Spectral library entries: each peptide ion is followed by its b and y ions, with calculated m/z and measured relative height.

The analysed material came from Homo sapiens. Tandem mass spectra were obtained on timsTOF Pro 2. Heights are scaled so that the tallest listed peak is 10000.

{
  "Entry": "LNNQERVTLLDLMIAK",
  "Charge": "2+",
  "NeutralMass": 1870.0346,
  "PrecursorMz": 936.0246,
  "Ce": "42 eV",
  "m_z": [218.150, 331.234, 462.274, 575.359, 854.448, 1296.691, 1409.775, 1540.815, 1653.899],
  "abundance": [10000, 7437, 7822, 9229, 5703, 2693, 5000, 2886, 1987],
  "ion": ["y(2)", "y(3)", "y(4)", "y(5)", "b(7)", "b(11)", "b(12)", "b(13)", "b(14)"]
}

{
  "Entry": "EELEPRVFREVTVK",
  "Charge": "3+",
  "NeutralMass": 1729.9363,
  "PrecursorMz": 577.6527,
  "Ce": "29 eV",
  "m_z": [259.092, 501.219, 598.272, 615.870, 680.391, 731.441, 736.933, 743.388, 754.373, 792.923, 801.454, 977.578],
  "abundance": [10000, 9175, 9023, 9624, 8047, 5713, 5264, 9473, 4661, 7065, 6616, 5264],
  "ion": ["b(2)", "b(4)", "b(5)", "y(10)++", "y(11)++", "y(6)", "y(12)++", "b(12)++", "b(6)", "b(13)++", "y(13)++", "y(8)"]
}

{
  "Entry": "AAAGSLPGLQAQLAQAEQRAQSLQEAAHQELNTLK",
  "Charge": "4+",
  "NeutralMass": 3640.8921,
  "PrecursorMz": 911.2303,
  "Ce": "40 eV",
  "m_z": [358.172, 471.256, 568.309, 717.414, 747.899, 845.473, 866.473, 931.498, 982.532, 1031.045, 1053.569, 1074.561, 1097.564, 1124.606, 1232.631],
  "abundance": [7290, 4758, 2289, 2350, 2771, 663, 6865, 7710, 723, 10000, 3855, 2651, 2651, 5361, 7168],
  "ion": ["b(5)", "b(6)", "b(7)", "y(6)", "y(13)++", "y(7)", "b(10)", "b(19)++", "y(8)", "b(21)++", "y(9)", "b(22)++", "y(19)++", "y(10)", "y(22)++"]
}

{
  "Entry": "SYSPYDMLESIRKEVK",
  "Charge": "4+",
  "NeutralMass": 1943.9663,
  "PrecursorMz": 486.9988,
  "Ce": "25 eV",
  "m_z": [494.793, 551.335, 616.855, 674.369, 755.900, 859.536, 988.579],
  "abundance": [7695, 10000, 4832, 3989, 674, 1124, 3259],
  "ion": ["y(8)++", "y(9)++", "y(10)++", "y(11)++", "y(12)++", "y(7)", "y(8)"]
}

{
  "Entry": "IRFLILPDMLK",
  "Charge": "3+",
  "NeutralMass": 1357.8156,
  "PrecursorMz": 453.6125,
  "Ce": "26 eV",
  "m_z": [260.197, 265.676, 270.192, 302.162, 358.704, 391.237, 417.261, 506.264, 530.345, 603.317, 623.373, 643.429, 716.401, 756.513, 829.485, 942.569, 1099.633],
  "abundance": [1321, 704, 1162, 1338, 552, 1731, 1044, 1796, 4189, 9482, 798, 10000, 1678, 716, 481, 405, 323],
  "ion": ["y(2)", "b(4)++", "b(2)", "y(5)++", "y(6)++", "y(3)", "b(3)", "y(4)", "b(4)", "y(5)", "y(10)++", "b(5)", "y(6)", "b(6)", "y(7)", "y(8)", "b(9)"]
}

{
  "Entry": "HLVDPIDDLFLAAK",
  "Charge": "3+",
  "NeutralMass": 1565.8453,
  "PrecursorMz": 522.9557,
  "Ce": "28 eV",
  "m_z": [251.150, 289.187, 402.271, 465.246, 549.340, 562.298, 662.424, 675.382, 777.451, 790.409, 892.477, 905.436, 1005.562, 1165.589],
  "abundance": [5093, 4546, 6787, 9453, 6606, 8848, 667, 7334, 4727, 2605, 10000, 4243, 3030, 4243],
  "ion": ["b(2)", "y(3)", "y(4)", "b(4)", "y(5)", "b(5)", "y(6)", "b(6)", "y(7)", "b(7)", "y(8)", "b(8)", "y(9)", "b(10)"]
}